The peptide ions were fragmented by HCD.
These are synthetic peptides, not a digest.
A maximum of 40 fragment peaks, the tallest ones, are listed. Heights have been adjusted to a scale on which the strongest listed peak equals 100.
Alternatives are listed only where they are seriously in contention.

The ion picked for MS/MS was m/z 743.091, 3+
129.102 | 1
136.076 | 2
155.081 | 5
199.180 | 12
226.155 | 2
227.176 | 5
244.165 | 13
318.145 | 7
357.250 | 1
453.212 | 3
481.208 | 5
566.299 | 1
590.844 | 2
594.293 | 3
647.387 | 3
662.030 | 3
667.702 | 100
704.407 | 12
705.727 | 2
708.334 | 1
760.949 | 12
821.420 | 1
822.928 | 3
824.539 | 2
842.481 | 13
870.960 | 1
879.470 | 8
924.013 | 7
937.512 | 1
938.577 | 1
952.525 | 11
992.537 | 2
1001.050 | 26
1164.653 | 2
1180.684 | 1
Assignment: LLPGYYINLNQNPRTLLPK
Chance of being right: 0.99
Mods: none | Calculated monoisotopic mass: 2226.2525 Da | Matched intensity: 93%
Fragment annotation:
ion	m/z
y2	244.165
y3	357.250
y7	824.539
y8	938.577
y10	1180.684
y10++	590.844
y11++	647.387
y12++	704.407
y13++	760.949
y14++	842.481
y15++	924.013
y16++	952.525
y17++	1001.050
y17+++	667.702
b2	227.176
b15++	879.470
y1-H2O	129.102
y2-H2O	226.155
b15-NH3++	870.960
a2	199.180
internal-PG	155.081
internal-PGY	318.145
internal-PGYY	481.208
internal-PGYYI	594.293
internal-PGYYIN	708.334
imm(Y)	136.076